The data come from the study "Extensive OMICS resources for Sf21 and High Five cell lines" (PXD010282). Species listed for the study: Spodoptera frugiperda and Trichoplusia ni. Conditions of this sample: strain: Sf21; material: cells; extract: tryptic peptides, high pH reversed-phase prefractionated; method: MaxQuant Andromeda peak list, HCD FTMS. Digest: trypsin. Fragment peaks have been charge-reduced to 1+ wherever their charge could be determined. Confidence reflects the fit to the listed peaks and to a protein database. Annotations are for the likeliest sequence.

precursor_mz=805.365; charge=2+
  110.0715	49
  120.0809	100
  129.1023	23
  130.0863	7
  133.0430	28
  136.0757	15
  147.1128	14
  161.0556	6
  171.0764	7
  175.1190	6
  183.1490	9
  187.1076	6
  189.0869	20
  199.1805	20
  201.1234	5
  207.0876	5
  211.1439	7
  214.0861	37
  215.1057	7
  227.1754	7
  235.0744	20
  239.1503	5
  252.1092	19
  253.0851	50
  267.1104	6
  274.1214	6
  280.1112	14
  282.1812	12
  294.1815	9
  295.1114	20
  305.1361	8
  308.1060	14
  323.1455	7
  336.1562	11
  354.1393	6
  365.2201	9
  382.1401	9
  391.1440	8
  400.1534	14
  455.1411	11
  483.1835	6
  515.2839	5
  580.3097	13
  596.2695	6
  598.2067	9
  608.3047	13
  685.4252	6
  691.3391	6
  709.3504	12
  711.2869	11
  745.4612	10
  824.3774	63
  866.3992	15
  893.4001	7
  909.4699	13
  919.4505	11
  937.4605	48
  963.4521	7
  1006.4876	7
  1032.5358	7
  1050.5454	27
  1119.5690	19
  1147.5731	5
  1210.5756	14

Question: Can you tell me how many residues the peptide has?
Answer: Residues: 13.

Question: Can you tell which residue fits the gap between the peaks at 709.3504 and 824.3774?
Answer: They sit 115.0270 apart, and that matches aspartate (D) (residue mass 115.0269).

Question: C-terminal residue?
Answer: S (serine).

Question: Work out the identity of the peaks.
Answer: {"y2 +M[Oxidation]S": 253.09, "y3 +F": 400.15, "b2 +II": 227.18, "b5 +DEH": 608.30, "b6 +T": 709.35, "b7 +D": 824.38, "b8 +I": 937.46, "b9 +L": 1050.55, "b10 +C[Carbamidomethyl]": 1210.58, "y2-CH4SO": 189.09, "y2-H2O": 235.07, "y3-CH4SO": 336.16, "y3-H2O": 382.14, "b6-H2O": 691.34, "b8-H2O": 919.45, "b9-H2O": 1032.54, "a2": 199.18, "a5": 580.31, "a8": 909.47, "int(EH)": 267.11, "int(LC[Carbamidomethyl])": 274.12, "int(C[Carbamidomethyl]F-CO)": 280.11, "int(FM[Oxidation])": 295.11, "int(C[Carbamidomethyl]F)": 308.11, "int(HTD)": 354.14, "int(C[Carbamidomethyl]FM[Oxidation])": 455.14, "int(DEHT)": 483.18, "H immonium": 110.07, "F immonium": 120.08, "C(cam) immonium": 133.04}

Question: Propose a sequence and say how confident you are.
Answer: IIDEHTDILC[Carbamidomethyl]FM[Oxidation]S
Conf.: secure, 99%

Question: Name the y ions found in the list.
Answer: y2 and y3.

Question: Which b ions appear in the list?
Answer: b2, b5, b6, b7, b8, b9 and b10.

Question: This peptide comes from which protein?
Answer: Prolyl endopeptidase (LOC118272280, A0A9R0EM49, Spodoptera frugiperda), residues 745 to 757; the same sequence is also encoded elsewhere (other genes: 1).

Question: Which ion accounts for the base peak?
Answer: You are looking at F immonium at m/z 120.0809, which corresponds to the immonium ion of phenylalanine.